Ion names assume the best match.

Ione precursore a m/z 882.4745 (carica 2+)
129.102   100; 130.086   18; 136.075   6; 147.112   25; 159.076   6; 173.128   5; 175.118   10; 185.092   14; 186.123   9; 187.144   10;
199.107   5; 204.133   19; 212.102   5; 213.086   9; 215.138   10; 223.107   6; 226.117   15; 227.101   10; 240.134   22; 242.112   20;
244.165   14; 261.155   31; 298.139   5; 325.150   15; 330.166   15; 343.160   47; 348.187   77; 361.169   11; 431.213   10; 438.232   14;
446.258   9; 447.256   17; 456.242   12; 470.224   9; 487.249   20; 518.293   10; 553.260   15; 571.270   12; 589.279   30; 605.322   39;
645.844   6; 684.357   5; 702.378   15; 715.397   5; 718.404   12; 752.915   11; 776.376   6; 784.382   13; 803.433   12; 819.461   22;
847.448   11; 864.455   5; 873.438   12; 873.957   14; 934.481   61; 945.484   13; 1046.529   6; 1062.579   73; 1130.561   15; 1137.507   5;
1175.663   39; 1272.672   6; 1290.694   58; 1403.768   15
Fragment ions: 147.11 -> y1 +K | 204.13 -> y2 +G | 261.16 -> y3 +G | 348.19 -> y4 +S | 447.26 -> y5 +V | 518.29 -> y6 +A | 605.32 -> y7 +S | 718.40 -> y8 +I | 819.46 -> y9 +T | 934.48 -> y10 +D | 1062.58 -> y11 +K | 1175.66 -> y12 +I | 1290.69 -> y13 +D | 645.84 -> y13²⁺ | 1403.77 -> y14 +L | 752.92 -> y15²⁺ +T | 803.43 -> y16²⁺ +T | 159.08 -> b2 +AS | 361.17 -> b4 +TT | 589.28 -> b6 +LD | 945.48 -> b9 +IKD | 1046.53 -> b10 +T | 129.10 -> y1-H2O | 130.09 -> y1-NH3 | 186.12 -> y2-H2O | 1272.67 -> y13-H2O | 242.11 -> b3-H2O | 343.16 -> b4-H2O | 456.24 -> b5-H2O | 571.27 -> b6-H2O | 684.36 -> b7-H2O | 873.96 -> parent-NH3²⁺ | 187.14 -> int. TL-CO | 215.14 -> int. TL | 330.17 -> int. TLD | 431.21 -> int. TTLD
Candidate: ASTTLDIKDTISAVSGGK
Confidence: near certain
Chemical formula: C74H130N20O29
Calculated monoisotopic mass: 1762.9313 Da
Precursor error: +1.8 ppm
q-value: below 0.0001
Precursor neutral mass: 1762.934 Da
Order not shown by the fragments: A1-S2

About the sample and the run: The study's record names Macaca mulatta and Rattus norvegicus. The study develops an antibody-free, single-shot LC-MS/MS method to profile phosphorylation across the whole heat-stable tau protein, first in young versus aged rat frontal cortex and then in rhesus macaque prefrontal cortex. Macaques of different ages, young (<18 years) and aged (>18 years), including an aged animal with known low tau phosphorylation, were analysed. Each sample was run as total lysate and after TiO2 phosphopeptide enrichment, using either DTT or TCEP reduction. Sample conditions: material: dorsolateral prefrontal cortex; time: 28.6 years of age; age group: aged; extract: heat-stable fraction, total lysate (unenriched). Peptides were generated by digestion with trypsin. MS used: Q Exactive.